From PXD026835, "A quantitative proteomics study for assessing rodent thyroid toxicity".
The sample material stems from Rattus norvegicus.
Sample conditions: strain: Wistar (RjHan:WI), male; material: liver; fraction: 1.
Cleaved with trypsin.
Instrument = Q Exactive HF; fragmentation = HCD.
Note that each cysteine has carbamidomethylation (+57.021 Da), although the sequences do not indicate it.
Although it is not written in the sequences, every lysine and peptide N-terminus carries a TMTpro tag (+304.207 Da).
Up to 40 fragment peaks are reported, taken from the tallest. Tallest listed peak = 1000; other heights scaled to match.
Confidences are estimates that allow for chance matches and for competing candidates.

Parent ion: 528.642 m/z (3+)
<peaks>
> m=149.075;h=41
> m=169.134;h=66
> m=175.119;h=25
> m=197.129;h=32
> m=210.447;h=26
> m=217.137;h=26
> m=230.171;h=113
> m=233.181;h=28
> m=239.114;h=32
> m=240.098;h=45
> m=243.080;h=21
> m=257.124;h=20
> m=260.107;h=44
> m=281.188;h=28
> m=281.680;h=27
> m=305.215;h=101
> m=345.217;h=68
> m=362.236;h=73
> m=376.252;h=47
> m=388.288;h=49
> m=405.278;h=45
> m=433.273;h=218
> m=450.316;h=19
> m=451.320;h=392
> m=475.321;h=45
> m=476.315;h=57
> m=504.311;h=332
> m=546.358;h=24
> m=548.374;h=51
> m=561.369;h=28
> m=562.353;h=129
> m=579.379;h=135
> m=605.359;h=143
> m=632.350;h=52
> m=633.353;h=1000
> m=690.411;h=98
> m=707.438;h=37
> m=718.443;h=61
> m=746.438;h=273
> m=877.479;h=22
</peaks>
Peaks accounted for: {"y1": 451.320, "y2": 579.379, "y3": 707.438, "b1": 362.236, "b2": 433.273, "b3": 504.311, "b4": 633.353, "b5": 746.438, "b6": 877.479, "y2-H2O": 561.369, "y2-NH3": 562.353, "y2-NH3(2+)": 281.680, "y3-NH3": 690.411, "a2": 405.278, "a3": 476.315, "a4": 605.359, "a5": 718.443, "internal-QQ": 257.124, "internal-MQ": 260.107, "cleaved tag": 305.215}
Candidates, best first:
  GAAELMQQK 0.99
Matched intensity: 79% | Cleavages seen: 8 of 8 | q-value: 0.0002 | Observed mass: 1582.904 Da | Residues the ladder does not order: none